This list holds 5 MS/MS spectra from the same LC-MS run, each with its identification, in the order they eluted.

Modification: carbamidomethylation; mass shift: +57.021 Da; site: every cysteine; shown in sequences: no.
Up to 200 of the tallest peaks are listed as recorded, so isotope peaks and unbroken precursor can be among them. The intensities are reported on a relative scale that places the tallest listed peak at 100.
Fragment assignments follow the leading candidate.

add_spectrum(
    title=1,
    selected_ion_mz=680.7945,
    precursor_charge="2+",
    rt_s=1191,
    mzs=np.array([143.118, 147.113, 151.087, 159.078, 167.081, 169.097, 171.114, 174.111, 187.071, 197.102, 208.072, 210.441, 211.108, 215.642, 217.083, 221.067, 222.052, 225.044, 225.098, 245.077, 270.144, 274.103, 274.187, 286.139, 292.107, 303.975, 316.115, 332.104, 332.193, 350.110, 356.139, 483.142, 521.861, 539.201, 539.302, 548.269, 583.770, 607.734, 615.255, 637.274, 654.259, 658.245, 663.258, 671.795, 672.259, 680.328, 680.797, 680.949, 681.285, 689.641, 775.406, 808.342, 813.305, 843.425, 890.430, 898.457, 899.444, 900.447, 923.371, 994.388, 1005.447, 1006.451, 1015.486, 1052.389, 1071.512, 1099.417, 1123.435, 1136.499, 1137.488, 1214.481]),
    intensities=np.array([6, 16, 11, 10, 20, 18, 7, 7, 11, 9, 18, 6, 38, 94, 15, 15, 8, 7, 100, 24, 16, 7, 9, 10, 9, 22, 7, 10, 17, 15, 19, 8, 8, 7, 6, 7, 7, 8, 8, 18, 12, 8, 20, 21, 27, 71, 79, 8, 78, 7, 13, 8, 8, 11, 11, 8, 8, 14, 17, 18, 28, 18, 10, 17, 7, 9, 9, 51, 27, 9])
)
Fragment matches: 147.11 -> y1; 332.19 -> y3; 548.27 -> y5; 775.41 -> y7; 890.43 -> y8; 1005.45 -> y9; 1136.50 -> y10; 637.27 -> y11++; 225.10 -> b2; 356.14 -> b3; 813.31 -> b7; 1214.48 -> b11; 607.73 -> b11++; 197.10 -> a2; 671.80 -> precursor-H2O++; 680.80 -> precursor++; 1006.45 -> y9 isotope
Best match: SHMDDLNSENAK
How sure: 0.99
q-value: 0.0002 | Stretches of unproven order: L6-N7, S8-E9, N10-A11

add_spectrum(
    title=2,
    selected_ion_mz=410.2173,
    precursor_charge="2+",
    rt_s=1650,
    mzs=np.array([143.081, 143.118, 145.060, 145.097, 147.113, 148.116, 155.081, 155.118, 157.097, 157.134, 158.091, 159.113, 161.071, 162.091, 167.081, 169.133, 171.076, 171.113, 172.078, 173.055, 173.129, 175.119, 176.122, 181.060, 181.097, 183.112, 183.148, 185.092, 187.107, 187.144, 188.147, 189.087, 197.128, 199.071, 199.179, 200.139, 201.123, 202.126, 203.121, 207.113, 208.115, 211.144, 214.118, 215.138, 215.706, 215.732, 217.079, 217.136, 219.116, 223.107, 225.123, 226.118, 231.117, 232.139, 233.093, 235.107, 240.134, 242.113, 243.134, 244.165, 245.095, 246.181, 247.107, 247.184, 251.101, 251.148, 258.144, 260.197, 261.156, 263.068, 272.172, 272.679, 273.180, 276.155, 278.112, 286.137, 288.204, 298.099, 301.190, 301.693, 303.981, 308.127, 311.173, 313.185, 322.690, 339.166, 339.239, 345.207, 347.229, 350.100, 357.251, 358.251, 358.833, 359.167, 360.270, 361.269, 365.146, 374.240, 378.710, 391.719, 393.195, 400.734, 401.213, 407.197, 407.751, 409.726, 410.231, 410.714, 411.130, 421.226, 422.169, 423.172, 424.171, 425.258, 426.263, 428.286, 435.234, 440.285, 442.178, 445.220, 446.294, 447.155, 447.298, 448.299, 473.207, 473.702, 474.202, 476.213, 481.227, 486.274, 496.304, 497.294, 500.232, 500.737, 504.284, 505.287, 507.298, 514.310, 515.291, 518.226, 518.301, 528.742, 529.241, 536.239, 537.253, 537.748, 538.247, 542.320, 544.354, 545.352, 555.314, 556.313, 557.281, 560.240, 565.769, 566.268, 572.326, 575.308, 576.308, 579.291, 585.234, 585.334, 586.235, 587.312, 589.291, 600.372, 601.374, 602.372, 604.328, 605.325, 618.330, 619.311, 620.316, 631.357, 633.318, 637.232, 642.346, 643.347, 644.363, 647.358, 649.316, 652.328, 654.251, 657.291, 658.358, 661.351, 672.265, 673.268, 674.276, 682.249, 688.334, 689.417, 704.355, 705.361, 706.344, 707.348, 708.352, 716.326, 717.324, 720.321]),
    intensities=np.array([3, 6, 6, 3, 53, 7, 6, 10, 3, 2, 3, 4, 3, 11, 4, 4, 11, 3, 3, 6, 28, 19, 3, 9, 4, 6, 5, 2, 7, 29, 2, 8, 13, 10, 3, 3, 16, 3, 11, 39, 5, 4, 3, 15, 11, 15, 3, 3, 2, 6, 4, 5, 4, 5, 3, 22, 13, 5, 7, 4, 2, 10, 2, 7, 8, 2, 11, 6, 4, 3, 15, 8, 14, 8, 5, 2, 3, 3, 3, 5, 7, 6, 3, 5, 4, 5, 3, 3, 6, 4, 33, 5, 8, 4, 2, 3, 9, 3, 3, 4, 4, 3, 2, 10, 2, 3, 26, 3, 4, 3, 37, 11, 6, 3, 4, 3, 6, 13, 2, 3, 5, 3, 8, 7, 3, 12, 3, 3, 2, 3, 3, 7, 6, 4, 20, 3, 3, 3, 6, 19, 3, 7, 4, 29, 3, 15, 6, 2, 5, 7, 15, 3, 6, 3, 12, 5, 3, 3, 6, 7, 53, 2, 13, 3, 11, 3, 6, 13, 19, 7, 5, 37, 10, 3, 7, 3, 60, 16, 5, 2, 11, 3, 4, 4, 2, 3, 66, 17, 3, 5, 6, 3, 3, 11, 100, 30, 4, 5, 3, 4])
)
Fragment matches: 147.11 -> y1; 260.20 -> y2; 357.25 -> y3; 504.28 -> y4; 619.31 -> y5; 706.34 -> y6; 201.12 -> b2; 560.24 -> b5; 339.24 -> y3-H2O; 440.29 -> y4-CH4SO; 486.27 -> y4-H2O; 555.31 -> y5-CH4SO; 642.35 -> y6-CH4SO; 688.33 -> y6-H2O; 183.11 -> b2-H2O; 173.13 -> a2; 401.21 -> precursor-H2O++; 350.10 -> int(SDM(+15.99)); 447.16 -> int(SDM(+15.99)P); 473.21 -> int(DM(+15.99)PL); 148.12 -> y1 isotope; 202.13 -> b2 isotope; 358.25 -> y3 isotope; 505.29 -> y4 isotope; 556.31 -> y5-CH4SO isotope; 620.32 -> y5 isotope; 643.35 -> y6-CH4SO isotope; 707.35 -> y6 isotope; 708.35 -> y6 2nd isotope
Best match: LSDM(+15.99)PLK
How sure: 0.99
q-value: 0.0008 | Stretches of unproven order: none

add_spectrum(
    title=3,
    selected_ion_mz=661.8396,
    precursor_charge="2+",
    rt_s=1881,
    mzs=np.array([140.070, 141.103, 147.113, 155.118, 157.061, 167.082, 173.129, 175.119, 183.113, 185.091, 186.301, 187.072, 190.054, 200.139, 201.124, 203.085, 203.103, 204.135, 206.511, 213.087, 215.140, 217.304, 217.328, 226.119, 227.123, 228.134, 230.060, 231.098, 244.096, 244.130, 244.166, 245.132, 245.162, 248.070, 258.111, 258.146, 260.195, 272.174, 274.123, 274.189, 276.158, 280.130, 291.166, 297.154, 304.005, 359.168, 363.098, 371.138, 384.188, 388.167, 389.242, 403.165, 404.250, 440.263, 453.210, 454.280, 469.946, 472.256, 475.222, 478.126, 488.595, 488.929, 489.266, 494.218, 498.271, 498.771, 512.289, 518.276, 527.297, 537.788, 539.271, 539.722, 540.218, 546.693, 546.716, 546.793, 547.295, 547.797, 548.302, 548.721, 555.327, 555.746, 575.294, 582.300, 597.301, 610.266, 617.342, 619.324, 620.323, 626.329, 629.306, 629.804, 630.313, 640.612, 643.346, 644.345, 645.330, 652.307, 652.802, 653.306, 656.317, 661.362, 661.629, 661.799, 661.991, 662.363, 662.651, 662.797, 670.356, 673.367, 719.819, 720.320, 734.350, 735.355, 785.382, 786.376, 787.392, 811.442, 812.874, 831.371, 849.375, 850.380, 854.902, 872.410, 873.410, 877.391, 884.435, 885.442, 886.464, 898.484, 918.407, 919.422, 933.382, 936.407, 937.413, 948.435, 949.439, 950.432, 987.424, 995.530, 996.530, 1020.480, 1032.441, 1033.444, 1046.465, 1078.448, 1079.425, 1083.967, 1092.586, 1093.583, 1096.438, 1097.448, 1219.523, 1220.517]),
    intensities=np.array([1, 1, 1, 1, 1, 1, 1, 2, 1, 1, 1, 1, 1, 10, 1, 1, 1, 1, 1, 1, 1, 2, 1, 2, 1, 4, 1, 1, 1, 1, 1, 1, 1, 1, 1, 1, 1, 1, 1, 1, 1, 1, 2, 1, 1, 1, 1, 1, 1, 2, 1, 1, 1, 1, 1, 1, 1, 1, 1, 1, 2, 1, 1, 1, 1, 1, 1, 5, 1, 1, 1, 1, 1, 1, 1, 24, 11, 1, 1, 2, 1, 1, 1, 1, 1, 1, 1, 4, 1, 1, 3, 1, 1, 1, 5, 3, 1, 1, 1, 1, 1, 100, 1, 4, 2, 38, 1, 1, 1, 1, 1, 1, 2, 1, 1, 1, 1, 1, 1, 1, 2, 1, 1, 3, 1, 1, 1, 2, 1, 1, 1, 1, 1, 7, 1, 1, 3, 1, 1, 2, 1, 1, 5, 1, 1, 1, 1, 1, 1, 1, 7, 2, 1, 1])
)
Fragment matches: 175.12 -> y1; 272.17 -> y2; 440.26 -> y4; 527.30 -> y5; 811.44 -> y8; 898.48 -> y9; 995.53 -> y10; 498.27 -> y10++; 1092.59 -> y11; 546.79 -> y11++; 231.10 -> b2; 489.27 -> y10-H2O++; 537.79 -> y11-H2O++; 213.09 -> b2-H2O; 494.22 -> b5-H2O; 203.10 -> a2; 453.21 -> int(PPSGN); 498.77 -> y10++ isotope; 547.30 -> y11++ isotope; 547.80 -> y11++ 2nd isotope; 548.30 -> y11++ 3rd isotope; 996.53 -> y10 isotope; 1093.58 -> y11 isotope
Best match: ETPPSGNLSPAPR
How sure: 0.99
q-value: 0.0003 | Stretches of unproven order: E1-T2, G6-L8, P10-A11
Further peaks fit a co-eluting peptide: NLCSDDTPM(+15.99)VR [z=2] - 228.13 -> b2; 274.19 -> y2; 388.17 -> b3; 518.28 -> y4; 619.32 -> y5; 734.35 -> y6; 849.38 -> y7; 936.41 -> y8; 1096.44 -> y9

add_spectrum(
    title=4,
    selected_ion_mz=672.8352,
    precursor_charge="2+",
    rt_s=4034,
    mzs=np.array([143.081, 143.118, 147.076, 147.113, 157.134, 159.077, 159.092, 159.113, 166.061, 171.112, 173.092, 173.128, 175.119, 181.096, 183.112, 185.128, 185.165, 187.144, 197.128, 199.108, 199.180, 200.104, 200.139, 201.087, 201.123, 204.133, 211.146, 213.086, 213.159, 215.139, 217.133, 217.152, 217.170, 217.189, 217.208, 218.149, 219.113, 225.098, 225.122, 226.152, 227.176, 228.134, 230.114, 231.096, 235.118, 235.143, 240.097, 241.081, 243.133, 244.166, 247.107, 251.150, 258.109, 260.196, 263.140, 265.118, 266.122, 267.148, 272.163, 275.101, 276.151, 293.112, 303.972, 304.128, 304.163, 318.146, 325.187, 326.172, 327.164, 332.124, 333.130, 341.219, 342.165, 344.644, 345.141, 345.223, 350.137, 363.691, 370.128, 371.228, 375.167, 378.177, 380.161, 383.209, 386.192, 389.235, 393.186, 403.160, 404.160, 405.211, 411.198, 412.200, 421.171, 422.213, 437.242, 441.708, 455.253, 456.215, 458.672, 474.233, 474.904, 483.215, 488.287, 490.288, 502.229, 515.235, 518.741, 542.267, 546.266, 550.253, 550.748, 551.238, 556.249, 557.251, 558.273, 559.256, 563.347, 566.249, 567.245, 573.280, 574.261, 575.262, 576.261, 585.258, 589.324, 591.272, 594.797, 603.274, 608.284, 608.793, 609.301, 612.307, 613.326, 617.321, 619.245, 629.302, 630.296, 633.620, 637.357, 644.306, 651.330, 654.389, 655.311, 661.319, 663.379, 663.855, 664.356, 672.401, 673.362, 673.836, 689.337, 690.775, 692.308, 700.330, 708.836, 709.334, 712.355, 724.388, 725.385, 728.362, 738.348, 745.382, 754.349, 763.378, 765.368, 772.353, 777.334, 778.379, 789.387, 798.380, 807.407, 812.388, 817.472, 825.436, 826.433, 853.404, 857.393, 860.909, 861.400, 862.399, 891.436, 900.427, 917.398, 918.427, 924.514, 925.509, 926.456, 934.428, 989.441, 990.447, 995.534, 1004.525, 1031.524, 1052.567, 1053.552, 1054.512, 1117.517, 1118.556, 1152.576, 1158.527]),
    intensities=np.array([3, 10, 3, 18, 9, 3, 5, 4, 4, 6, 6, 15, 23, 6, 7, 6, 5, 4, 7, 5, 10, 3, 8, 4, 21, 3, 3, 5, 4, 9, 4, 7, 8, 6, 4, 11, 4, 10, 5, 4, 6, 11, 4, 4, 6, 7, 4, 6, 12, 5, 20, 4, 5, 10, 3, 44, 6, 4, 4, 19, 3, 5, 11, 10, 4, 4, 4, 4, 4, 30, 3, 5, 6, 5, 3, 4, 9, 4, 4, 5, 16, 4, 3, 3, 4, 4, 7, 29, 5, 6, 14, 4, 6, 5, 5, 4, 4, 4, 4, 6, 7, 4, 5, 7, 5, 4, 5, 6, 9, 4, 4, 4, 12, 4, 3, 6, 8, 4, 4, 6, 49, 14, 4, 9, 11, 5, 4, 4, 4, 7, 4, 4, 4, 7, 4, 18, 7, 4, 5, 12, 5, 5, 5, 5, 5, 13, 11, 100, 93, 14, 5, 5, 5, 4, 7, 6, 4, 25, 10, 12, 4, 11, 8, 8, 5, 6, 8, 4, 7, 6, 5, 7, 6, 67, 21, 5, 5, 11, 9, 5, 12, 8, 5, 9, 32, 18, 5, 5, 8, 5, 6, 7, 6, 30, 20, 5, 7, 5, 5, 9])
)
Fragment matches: 147.11 -> y1; 260.20 -> y2; 389.24 -> y3; 490.29 -> y4; 637.36 -> y5; 724.39 -> y6; 825.44 -> y7; 924.51 -> y8; 995.53 -> y9; 1052.57 -> y10; 293.11 -> b2; 350.14 -> b3; 421.17 -> b4; 371.23 -> y3-H2O; 275.10 -> b2-H2O; 332.12 -> b3-H2O; 403.16 -> b4-H2O; 502.23 -> b5-H2O; 603.27 -> b6-H2O; 265.12 -> a2; 228.13 -> int(GAV); 272.16 -> int(AVT); 266.12 -> a2 isotope; 333.13 -> b3-H2O isotope; 404.16 -> b4-H2O isotope; 725.39 -> y6 isotope; 826.43 -> y7 isotope
Best match: EYGAVTSFTELK
How sure: 0.99
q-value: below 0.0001 | Stretches of unproven order: E1-Y2
Further peaks fit a co-eluting peptide: HSSVYPTQEELEAVQNM(+15.99)VSHTER [z=4] - 175.12 -> y1; 225.10 -> b2; 304.16 -> y2; 405.21 -> y3; 411.20 -> b4; 542.27 -> y4; 574.26 -> b5; 629.30 -> y5; 900.43 -> b8; 989.44 -> y8

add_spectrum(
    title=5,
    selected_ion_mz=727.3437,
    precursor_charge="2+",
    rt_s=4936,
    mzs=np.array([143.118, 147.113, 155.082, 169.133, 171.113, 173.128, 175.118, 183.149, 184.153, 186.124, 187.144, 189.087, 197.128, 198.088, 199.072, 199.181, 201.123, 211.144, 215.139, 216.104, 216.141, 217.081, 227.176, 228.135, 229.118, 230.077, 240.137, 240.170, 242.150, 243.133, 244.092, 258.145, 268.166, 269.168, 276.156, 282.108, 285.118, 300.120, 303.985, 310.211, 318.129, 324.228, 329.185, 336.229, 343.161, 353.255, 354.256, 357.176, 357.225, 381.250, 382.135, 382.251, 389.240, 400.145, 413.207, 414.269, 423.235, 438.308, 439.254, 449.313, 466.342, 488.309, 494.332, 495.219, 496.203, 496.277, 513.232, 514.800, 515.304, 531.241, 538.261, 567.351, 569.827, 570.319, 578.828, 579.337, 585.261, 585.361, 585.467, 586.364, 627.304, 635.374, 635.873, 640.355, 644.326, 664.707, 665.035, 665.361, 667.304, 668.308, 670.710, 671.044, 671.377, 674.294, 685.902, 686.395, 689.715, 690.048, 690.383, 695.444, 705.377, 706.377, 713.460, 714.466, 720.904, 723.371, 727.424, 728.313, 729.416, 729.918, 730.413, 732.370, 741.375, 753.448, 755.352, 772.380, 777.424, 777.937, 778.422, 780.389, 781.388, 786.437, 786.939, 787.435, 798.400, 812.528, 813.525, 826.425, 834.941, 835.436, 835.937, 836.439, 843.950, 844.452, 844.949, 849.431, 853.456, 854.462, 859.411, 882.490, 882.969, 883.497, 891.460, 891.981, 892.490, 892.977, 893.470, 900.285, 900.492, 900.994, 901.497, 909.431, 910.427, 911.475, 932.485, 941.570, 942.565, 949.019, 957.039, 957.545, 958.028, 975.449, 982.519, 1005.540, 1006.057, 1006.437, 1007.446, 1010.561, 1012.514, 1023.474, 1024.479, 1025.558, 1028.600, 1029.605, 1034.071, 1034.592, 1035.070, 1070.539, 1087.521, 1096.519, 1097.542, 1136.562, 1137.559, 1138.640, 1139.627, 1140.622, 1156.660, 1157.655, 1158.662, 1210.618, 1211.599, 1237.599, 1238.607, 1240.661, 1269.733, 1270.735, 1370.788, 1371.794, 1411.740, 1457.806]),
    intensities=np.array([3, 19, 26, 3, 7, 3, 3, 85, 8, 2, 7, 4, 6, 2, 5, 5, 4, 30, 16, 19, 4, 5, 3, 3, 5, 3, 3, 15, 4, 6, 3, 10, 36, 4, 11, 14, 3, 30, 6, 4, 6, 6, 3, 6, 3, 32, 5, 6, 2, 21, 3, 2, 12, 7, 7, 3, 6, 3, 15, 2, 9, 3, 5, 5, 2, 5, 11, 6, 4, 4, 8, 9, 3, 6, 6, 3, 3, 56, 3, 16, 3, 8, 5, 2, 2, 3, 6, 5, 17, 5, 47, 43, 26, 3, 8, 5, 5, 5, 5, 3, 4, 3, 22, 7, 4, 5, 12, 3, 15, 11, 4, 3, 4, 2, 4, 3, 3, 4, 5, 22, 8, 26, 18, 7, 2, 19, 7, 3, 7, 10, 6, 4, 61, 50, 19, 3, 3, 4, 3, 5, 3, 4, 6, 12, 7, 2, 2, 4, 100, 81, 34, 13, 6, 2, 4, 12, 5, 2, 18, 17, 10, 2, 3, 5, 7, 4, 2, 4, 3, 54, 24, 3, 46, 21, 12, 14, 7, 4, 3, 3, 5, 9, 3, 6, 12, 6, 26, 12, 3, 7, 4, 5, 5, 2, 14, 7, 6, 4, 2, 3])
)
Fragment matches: 175.12 -> y1; 423.24 -> y3; 538.26 -> y4; 667.30 -> y5; 780.39 -> y6; 909.43 -> y7; 1023.47 -> y8; 1136.56 -> y9; 1237.60 -> y10; 217.08 -> b2; 318.13 -> b3; 674.29 -> b6; 199.07 -> b2-H2O; 300.12 -> b3-H2O; 413.21 -> b4-H2O; 189.09 -> a2; 668.31 -> y5 isotope; 781.39 -> y6 isotope; 910.43 -> y7 isotope; 1024.48 -> y8 isotope; 1137.56 -> y9 isotope; 1238.61 -> y10 isotope
Best match: DTTINEIEDTFR
How sure: 0.90
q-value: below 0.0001 | Stretches of unproven order: D1-T2, T10-F11
Further peaks fit a co-eluting peptide: IGPILDNSTLQSEVKPVLEK [z=3] - 147.11 -> y1; 171.11 -> b2; 268.17 -> b3; 276.16 -> y2; 381.25 -> b4; 389.24 -> y3; 488.31 -> y4; 494.33 -> b5; 585.36 -> y5; 713.46 -> y6; 812.53 -> y7; 941.57 -> y8; 1028.60 -> y9; 1156.66 -> y10; 1269.73 -> y11; 1370.79 -> y12

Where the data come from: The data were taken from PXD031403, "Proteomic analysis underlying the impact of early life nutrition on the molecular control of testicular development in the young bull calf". Sample from Bos taurus. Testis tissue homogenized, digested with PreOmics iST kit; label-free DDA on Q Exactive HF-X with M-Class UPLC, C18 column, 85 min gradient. Experimental condition: material: testes parenchyma. Digestion enzyme: trypsin. Peptides were fragmented with HCD.